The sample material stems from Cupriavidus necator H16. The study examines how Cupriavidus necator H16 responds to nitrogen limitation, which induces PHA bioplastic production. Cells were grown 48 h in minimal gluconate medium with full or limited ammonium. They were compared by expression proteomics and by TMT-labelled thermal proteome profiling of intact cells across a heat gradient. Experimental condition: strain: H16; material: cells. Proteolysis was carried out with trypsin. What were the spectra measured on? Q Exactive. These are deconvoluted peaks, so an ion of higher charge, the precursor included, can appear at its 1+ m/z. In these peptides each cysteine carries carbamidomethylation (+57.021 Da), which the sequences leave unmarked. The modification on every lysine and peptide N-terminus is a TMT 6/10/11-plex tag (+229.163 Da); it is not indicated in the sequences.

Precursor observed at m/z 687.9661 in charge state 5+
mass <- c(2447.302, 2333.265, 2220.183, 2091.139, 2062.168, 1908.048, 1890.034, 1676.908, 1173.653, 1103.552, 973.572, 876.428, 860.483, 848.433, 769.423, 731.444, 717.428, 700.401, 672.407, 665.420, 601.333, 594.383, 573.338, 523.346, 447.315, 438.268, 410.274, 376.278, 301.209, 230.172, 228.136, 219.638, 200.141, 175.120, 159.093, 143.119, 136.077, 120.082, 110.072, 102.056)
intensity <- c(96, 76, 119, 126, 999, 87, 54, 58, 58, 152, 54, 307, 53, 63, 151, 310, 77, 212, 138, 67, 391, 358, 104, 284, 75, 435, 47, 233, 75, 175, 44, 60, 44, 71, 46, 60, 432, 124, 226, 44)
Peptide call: unassigned
Measured neutral mass: 3434.794 Da